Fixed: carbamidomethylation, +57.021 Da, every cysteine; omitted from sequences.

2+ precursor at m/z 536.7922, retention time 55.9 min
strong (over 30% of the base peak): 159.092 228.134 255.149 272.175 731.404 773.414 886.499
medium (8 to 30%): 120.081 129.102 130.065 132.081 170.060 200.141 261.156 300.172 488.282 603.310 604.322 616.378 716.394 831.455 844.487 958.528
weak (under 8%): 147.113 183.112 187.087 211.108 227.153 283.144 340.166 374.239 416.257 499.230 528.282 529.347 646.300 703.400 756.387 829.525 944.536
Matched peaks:
mz,ion
129.102,y(1)-H2O
147.113,y(1)
159.092,immonium W
200.141,int(NL-CO)
228.134,int(NL)
261.156,y(2)
272.175,a(2)
300.172,b(2)
374.239,y(3)
488.282,y(4)
528.282,precursor-NH3(2+)
603.310,y(5)
716.394,y(6)
756.387,y(7)-NH3
773.414,y(7)
886.499,y(8)
Potential peptides: {"WLGLDNLNK": 0.99}
Elemental formula: C49H77N13O14
Calculated mass: 1071.5713 Da
Mass error: -1.3 ppm
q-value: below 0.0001
Protein: Tenascin (TNC, P24821)
Residues: 2055-2063
Organism: Homo sapiens
Observed mass: 1071.570 Da
Residues whose order the peaks leave open: none

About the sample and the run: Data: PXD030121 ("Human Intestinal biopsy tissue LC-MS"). Origin (species): Homo sapiens. Conditions of this sample: material: colon biopsy tissue; clinical group: severe ulcerative colitis; treatment: none (no infliximab history). Digestion protease: trypsin. Mass spectrometer Orbitrap Exploris 480, fragmentation HCD.